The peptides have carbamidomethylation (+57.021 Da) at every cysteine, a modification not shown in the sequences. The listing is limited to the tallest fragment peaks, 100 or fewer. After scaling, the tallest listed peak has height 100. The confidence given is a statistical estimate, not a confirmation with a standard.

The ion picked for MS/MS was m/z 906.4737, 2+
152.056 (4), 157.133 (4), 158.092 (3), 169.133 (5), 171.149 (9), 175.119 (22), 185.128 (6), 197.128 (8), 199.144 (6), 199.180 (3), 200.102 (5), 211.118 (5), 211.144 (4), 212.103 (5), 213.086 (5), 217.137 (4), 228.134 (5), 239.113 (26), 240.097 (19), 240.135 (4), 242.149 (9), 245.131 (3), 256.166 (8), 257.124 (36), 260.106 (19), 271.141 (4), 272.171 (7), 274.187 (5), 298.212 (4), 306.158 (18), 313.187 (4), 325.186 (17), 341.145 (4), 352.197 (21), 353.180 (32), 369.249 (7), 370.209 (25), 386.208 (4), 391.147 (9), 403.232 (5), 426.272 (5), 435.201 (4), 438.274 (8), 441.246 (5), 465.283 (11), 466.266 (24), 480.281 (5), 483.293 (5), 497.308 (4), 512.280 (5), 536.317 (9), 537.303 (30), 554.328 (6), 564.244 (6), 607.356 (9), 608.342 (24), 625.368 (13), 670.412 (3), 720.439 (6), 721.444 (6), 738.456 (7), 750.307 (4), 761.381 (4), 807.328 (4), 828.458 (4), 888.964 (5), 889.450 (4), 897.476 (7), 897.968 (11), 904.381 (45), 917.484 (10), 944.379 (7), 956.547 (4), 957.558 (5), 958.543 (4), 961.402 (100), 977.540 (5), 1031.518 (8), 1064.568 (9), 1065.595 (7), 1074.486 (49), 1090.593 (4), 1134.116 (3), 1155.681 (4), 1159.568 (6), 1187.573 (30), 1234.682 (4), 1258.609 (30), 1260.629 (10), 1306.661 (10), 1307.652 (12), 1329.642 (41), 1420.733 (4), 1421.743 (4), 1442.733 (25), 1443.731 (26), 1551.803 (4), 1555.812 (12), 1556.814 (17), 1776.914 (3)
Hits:
- QQIIAALLGPGGEEEMR (0.65)
- QQIIAALIGPGGEEEMR (0.35)
Precursor neutral mass: 1810.933 Da
Matched peaks (top candidate): 961.402 y9 | 1074.486 y10 | 904.381 y8 | 1329.642 y13 | 257.124 b2 | 353.180 b3-NH3 | 1258.609 y12 | 537.303 b5-NH3 | 1187.573 y11 | 1443.731 y14 isotope | 239.113 b2-H2O | 1442.733 y14 | 370.209 b3 | 466.266 b4-NH3 | 608.342 b6-NH3 | 175.119 y1 | 352.197 b3-H2O | 240.097 b2-NH3 | 306.158 y2 | 325.186 LGPG internal | 1556.814 y15 isotope | 625.368 b6 | 1555.812 y15 | 465.283 b4-H2O | 607.356 b6-H2O | 536.317 b5-H2O | 242.149 QI internal | 256.166 IAA internal | 738.456 b7 | 369.249 IIAA internal | 944.379 y9-NH3 | 185.128 IA internal | 720.439 b7-H2O | 554.328 b5 | 564.244 y4 | 212.103 GPG internal | 483.293 b4 | 426.272 QIIA internal | 298.212 IIA internal | 807.328 y7 | 435.201 y3 | 341.145 PGGE internal | 157.133 IA-CO internal | 750.307 y6 | 158.092 y1-NH3

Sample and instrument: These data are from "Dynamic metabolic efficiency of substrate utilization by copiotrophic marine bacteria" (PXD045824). Species in the dataset: Alteromonas macleodii and Ruegeria pomeroyi DSS-3. Digestion of the proteins employed trypsin. Instrument: Orbitrap Fusion.